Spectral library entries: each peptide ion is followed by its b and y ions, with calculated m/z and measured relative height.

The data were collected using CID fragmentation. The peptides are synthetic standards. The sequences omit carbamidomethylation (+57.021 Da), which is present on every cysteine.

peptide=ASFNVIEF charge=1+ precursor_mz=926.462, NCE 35
306.14	20	b3
408.21	20	y3
420.19	30	b4
507.28	30	y4
519.26	450	b5
621.32	30	y5
632.34	549	b6
761.38	999	b7
768.39	80	y6
855.42	20	y7

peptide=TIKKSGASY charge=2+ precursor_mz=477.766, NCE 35
182.08	100	y1
215.14	160	b2
269.11	120	y2
343.71	60	b7^2
370.70	260	y7^2
387.23	60	b8^2
397.17	60	y4
427.24	120	y8^2
471.33	300	b4
558.36	60	b5
612.30	200	y6
615.38	40	b6
686.42	180	b7
740.39	999	y7
773.45	60	b8

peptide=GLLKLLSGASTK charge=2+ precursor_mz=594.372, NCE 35
248.16	30	y2
284.20	60	b3
335.19	60	y3
406.23	20	y4
412.29	60	b4
452.78	240	y9^2
463.25	150	y5
509.32	300	y10^2
525.38	260	b5
550.28	350	y6
565.86	70	y11^2
638.46	210	b6
663.37	639	y7
725.49	100	b7
776.45	999	y8
782.51	20	b8
853.55	80	b9
904.55	280	y9
940.58	40	b10
1017.63	60	y10
1041.63	60	b11

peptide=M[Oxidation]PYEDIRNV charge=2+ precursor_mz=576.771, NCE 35
232.13	32	y2
245.10	129	b2
388.23	258	y3
408.16	177	b3
454.73	129	y7^2
461.21	64	b7^2
501.31	999	y4
503.25	177	y8^2
518.23	145	b8^2
537.20	129	b4
616.34	516	y5
652.23	451	b5
745.38	451	y6
765.31	64	b6
908.45	419	y7
921.41	48	b7
1005.50	81	y8

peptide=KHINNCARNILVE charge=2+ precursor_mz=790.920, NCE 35
266.16	10	b2
379.25	10	b3
554.78	30	b9^2
611.32	180	b10^2
658.34	20	y11^2
667.86	579	b11^2
717.39	999	b12^2
726.87	400	y12^2
743.44	20	y6
814.48	20	y7
838.40	10	b7
974.51	20	y8
994.50	20	b8
1088.55	30	y9
1202.59	110	y10
1221.63	10	b10
1315.68	100	y11

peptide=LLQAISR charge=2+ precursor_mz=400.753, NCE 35
175.12	90	y1
227.18	370	b2
262.15	130	y2
287.67	270	y5^2
344.21	50	y6^2
355.23	180	b3
375.24	120	y3
426.27	70	b4
446.27	380	y4
539.36	60	b5
574.33	999	y5
626.39	20	b6
687.41	30	y6

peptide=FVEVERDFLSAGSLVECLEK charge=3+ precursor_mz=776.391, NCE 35
247.14	46	b2
275.14	15	y4^2
276.16	46	y2
339.66	31	y5^2
376.19	108	b3
389.24	169	y3
438.22	31	b7^2
445.74	46	y7^2
475.26	46	b4
489.25	92	y8^2
511.75	77	b8^2
517.76	138	y9^2
549.27	692	y4
553.28	108	y10^2
568.29	230	b9^2
596.80	154	y11^2
604.30	123	b5
611.81	323	b10^2
647.33	338	b11^2
653.34	108	y12^2
675.84	292	b12^2
678.31	999	y5
719.35	815	b13^2
726.87	230	y13^2
760.40	338	b6
825.43	615	b15^2
862.44	277	y15^2
875.43	138	b7
889.95	353	b16^2
890.47	615	y7
926.96	46	y16^2
969.97	123	b17^2
976.49	184	y17^2
977.50	292	y8
1022.49	184	b8
1026.51	476	b18^2
1034.52	784	y9
1041.01	384	y18^2
1091.03	676	b19^2
1105.56	138	y10
1135.58	400	b9
1192.59	154	y11
1222.61	138	b10
1293.65	108	b11
1305.67	31	y12
1350.67	31	b12
1437.70	31	b13
1550.78	15	b14
1649.85	15	b15

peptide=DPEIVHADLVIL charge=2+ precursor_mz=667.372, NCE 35
245.19	130	y2
495.75	30	b9^2
545.28	420	b10^2
554.28	20	b5
572.37	10	y5
601.82	999	b11^2
609.86	20	y11^2
643.40	10	y6
762.38	20	b7
780.46	10	y7
877.41	20	b8
879.53	40	y8
990.49	100	b9
1089.56	689	b10
1202.64	30	b11

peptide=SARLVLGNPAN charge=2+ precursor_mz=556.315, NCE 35
204.10	10	y2
301.15	390	y3
315.18	30	b3
406.24	20	b8^2
415.19	50	y4
428.26	30	b4
454.77	250	b9^2
472.22	240	y5
477.28	70	y9^2
490.29	999	b10^2
527.33	300	b5
585.30	230	y6
640.41	400	b6
684.37	20	y7
697.44	80	b7
797.45	40	y8
811.48	699	b8
979.57	200	b10